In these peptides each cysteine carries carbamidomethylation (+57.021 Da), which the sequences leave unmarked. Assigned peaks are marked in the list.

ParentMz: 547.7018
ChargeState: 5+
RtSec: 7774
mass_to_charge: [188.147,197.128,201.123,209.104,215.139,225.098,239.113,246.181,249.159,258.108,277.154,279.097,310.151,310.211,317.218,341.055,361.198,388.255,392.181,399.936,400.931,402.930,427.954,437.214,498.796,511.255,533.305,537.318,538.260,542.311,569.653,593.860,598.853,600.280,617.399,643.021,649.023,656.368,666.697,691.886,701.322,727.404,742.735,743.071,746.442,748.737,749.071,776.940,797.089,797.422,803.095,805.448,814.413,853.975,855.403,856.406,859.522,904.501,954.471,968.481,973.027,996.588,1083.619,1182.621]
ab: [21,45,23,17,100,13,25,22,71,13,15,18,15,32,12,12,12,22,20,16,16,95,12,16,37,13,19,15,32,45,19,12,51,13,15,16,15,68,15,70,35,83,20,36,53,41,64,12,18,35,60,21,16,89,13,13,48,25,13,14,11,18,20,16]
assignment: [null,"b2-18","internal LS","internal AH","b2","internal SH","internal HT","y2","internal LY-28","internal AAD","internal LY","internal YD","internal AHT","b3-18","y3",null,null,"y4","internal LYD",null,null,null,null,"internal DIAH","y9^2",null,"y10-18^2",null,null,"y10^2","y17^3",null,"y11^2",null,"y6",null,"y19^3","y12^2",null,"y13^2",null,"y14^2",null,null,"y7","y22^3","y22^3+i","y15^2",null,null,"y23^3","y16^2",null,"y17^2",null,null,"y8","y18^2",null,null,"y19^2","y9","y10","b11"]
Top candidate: LTLYDIAHTPGVAADLSHIETKAAVK - 0.99
Modifications: none; Molecular formula: C123H200N32O38; Monoisotopic mass: 2733.4701 Da; Mass error: +0.9 ppm; Explained intensity: 73%; Taxon: Homo sapiens; Measured neutral mass: 2733.473 Da; Order not fixed by the main ion series: L1-T2, D5-A7, T21-K22, V25-K26

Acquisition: Species listed for the study: Homo sapiens and Mus musculus. Protease used: trypsin. Data acquired on Q Exactive.